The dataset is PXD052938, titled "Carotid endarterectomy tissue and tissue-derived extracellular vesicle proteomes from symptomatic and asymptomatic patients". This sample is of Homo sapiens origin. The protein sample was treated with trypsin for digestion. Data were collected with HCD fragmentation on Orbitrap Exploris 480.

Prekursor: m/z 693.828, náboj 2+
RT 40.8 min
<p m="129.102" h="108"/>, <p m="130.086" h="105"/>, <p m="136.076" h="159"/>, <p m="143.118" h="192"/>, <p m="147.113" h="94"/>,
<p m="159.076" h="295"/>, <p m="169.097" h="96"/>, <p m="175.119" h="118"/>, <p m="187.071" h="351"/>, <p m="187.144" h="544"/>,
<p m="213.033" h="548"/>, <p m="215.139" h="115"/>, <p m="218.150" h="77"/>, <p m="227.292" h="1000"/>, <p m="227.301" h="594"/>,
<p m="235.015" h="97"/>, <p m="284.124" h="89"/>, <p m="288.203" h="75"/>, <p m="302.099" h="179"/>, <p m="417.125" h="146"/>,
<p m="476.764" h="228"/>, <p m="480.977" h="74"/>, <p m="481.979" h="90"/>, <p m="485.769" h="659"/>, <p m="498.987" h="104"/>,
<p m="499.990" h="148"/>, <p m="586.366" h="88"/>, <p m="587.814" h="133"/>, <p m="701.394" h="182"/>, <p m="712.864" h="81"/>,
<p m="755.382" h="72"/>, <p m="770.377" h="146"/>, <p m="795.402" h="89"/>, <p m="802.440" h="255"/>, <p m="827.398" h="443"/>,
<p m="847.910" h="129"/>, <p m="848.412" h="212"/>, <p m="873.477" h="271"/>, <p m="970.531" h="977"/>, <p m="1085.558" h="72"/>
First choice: DADDPATDNALLR - 99%
Theoretical neutral mass: 1385.6423 Da; Matched intensity: 43%; Cleavages seen: 9 of 12; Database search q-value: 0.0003; From protein: Cadherin-13 (CDH13, P55290); Location: 271-283; Organism: Homo sapiens; Neutral mass: 1385.641 Da; Order taken from the database: D1-A2, N9-L11
Fragment ions:
<p m="129.102" h="108"/> [n/a], <p m="130.086" h="105"/> [n/a], <p m="136.076" h="159"/> [n/a], <p m="143.118" h="192"/> [n/a], <p m="147.113" h="94"/> [n/a],
<p m="159.076" h="295"/> [a2], <p m="169.097" h="96"/> [internal PA], <p m="175.119" h="118"/> [y1], <p m="187.071" h="351"/> [b2], <p m="187.144" h="544"/> [n/a],
<p m="213.033" h="548"/> [n/a], <p m="215.139" h="115"/> [n/a], <p m="218.150" h="77"/> [n/a], <p m="227.292" h="1000"/> [n/a], <p m="227.301" h="594"/> [n/a],
<p m="235.015" h="97"/> [n/a], <p m="284.124" h="89"/> [internal DPA], <p m="288.203" h="75"/> [y2], <p m="302.099" h="179"/> [b3], <p m="417.125" h="146"/> [b4],
<p m="476.764" h="228"/> [y9-H2O^2], <p m="480.977" h="74"/> [n/a], <p m="481.979" h="90"/> [n/a], <p m="485.769" h="659"/> [y9^2], <p m="498.987" h="104"/> [n/a],
<p m="499.990" h="148"/> [n/a], <p m="586.366" h="88"/> [y5], <p m="587.814" h="133"/> [n/a], <p m="701.394" h="182"/> [y6], <p m="712.864" h="81"/> [n/a],
<p m="755.382" h="72"/> [n/a], <p m="770.377" h="146"/> [n/a], <p m="795.402" h="89"/> [n/a], <p m="802.440" h="255"/> [y7], <p m="827.398" h="443"/> [n/a],
<p m="847.910" h="129"/> [n/a], <p m="848.412" h="212"/> [n/a], <p m="873.477" h="271"/> [y8], <p m="970.531" h="977"/> [y9], <p m="1085.558" h="72"/> [y10]